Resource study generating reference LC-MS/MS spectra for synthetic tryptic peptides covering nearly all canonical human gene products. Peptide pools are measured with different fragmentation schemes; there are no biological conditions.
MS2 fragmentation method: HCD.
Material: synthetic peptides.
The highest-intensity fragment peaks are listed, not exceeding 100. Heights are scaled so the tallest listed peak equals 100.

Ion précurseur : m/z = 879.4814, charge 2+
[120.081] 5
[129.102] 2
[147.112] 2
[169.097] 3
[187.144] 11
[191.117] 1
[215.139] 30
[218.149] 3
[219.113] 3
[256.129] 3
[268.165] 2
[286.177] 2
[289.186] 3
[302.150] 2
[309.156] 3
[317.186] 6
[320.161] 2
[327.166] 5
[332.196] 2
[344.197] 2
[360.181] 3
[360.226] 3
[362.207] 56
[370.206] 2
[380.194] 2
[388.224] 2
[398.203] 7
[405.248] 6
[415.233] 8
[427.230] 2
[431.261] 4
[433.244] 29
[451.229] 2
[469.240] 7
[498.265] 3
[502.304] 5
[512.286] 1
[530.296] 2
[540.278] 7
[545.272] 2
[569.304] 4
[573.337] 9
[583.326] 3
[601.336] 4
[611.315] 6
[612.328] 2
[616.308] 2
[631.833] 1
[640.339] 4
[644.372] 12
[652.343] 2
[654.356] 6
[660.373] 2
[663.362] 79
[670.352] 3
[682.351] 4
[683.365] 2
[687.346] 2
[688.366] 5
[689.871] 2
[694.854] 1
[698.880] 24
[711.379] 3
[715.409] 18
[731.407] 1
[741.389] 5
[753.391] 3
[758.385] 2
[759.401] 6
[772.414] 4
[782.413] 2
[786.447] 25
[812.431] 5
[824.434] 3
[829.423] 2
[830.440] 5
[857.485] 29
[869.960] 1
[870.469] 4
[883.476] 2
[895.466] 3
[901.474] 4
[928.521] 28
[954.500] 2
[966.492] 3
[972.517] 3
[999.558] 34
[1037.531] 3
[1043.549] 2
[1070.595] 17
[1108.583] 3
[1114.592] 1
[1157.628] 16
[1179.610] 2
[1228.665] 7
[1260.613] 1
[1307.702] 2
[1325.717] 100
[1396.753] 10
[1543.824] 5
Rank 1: TLFAPASAAAAAAAAAAAAAK
Assignment confidence: 0.99
Modifications: none; Chemical formula: C78H128N22O24; Monoisotopic mass: 1756.9472 Da; Precursor mass error: +0.6 ppm; Explained intensity: 87%; Observed mass: 1756.948 Da
Peak labels: 147.112 y1, 218.149 y2, 289.186 y3, 360.226 y4, 431.261 y5, 573.337 y7, 644.372 y8, 715.409 y9, 786.447 y10, 857.485 y11, 928.521 y12, 999.558 y13, 1070.595 y14, 1157.628 y15, 1228.665 y16, 1325.717 y17, 663.362 y17++, 1396.753 y18, 698.880 y18++, 1543.824 y19, 772.414 y19++, 215.139 b2, 362.207 b3, 433.244 b4, 530.296 b5, 601.336 b6, 688.366 b7, 759.401 b8, 830.440 b9, 901.474 b10, 972.517 b11, 1043.549 b12, 1114.592 b13, 129.102 y1-H2O, 1307.702 y17-H2O, 654.356 y17-H2O++, 689.871 y18-H2O++, 344.197 b3-H2O, 415.233 b4-H2O, 512.286 b5-H2O, 583.326 b6-H2O, 670.352 b7-H2O, 741.389 b8-H2O, 812.431 b9-H2O, 954.500 b11-H2O, 187.144 a2, 405.248 a4, 502.304 a5, 660.373 a7, 731.407 a8, 870.469 precursor-H2O++, 169.097 internal AP, 191.117 internal FA-CO, 219.113 internal FA, 256.129 internal PAS, 327.166 internal APAS, 332.196 internal LFA, 398.203 internal PASAA, 469.240 internal PASAAA, 120.081 imm F